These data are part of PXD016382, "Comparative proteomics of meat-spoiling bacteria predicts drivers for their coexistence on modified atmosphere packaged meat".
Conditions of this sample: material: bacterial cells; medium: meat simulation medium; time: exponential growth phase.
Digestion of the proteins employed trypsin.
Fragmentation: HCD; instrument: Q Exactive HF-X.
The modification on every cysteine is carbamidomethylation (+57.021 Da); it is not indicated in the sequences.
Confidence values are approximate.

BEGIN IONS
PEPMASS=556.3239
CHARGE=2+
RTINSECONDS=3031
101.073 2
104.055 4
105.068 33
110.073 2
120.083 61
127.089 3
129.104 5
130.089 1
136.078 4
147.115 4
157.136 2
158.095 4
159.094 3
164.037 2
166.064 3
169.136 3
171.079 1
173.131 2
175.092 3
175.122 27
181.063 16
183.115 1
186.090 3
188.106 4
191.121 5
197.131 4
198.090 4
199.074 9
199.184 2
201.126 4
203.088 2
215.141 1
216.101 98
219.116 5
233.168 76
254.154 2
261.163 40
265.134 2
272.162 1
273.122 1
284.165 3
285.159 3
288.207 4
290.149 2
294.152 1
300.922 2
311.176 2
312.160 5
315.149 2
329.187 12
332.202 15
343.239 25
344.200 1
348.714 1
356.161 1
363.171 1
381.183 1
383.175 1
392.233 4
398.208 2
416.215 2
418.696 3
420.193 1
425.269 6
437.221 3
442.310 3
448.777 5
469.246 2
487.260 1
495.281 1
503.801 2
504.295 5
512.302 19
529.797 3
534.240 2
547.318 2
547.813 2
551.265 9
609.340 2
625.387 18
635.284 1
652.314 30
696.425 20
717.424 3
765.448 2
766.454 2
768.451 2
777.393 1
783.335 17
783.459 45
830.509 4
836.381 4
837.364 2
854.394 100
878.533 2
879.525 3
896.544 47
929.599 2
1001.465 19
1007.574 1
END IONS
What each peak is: Imm-Q at 101.073 | Imm-H at 110.073 | y(1)-NH3 at 158.095 | y(1) at 175.122 | a(2) at 188.106 | b(2)-H2O at 198.090 | b(2)-NH3 at 199.074 | b(2) at 216.101 | y(2) at 288.207 | b(3)-H2O at 311.176 | b(3)-NH3 at 312.160 | b(3) at 329.187 | y(6)^2+ at 348.714 | y(7)^2+ at 392.233 | b(4)-H2O at 398.208 | y(3) at 425.269 | y(8)^2+ at 448.777 | b(5)-H2O at 469.246 | b(5) at 487.260 | y(9)-H2O^2+ at 503.801 | y(9)-NH3^2+ at 504.295 | y(4) at 512.302 | p-H2O^2+ at 547.318 | p-NH3^2+ at 547.813 | y(5) at 625.387 | y(6) at 696.425 | y(7)-H2O at 765.448 | y(7) at 783.459 | y(8)-H2O at 878.533 | y(8)-NH3 at 879.525 | y(8) at 896.544 | y(9)-NH3 at 1007.574
Proposed sequence: SQLSALSHIR
ID confidence: 99%
Modified residues: none; Elemental formula: C47H82N16O15; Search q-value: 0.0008; Protein: Bacteriocin immunity protein (BTBSAS_260014, A0A2X0S7H9); Protein's organism: Brochothrix thermosphacta; Precursor neutral mass: 1110.633 Da; Cleavage: one end was not made by the enzyme; Order not fixed by the main ion series: S1-Q2